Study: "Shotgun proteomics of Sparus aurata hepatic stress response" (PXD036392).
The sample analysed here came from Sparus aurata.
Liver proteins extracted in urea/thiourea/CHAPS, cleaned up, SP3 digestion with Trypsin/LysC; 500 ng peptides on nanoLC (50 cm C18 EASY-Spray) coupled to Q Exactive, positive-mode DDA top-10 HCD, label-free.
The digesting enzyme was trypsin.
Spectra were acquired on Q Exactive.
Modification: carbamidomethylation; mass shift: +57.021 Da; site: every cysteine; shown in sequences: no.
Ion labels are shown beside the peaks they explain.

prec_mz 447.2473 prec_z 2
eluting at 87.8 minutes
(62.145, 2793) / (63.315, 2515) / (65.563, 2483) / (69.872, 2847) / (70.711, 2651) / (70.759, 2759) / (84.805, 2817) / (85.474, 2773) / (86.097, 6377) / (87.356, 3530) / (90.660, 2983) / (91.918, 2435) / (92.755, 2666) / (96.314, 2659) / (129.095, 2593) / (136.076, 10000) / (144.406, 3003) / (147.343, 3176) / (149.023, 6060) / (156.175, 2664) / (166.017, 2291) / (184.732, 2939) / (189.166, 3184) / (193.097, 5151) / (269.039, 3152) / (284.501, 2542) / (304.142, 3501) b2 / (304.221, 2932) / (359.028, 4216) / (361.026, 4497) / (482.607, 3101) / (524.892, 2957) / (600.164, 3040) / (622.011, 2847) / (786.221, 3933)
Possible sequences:
  M[Oxidation]REVKSK - low
Neutral mass: 892.480 Da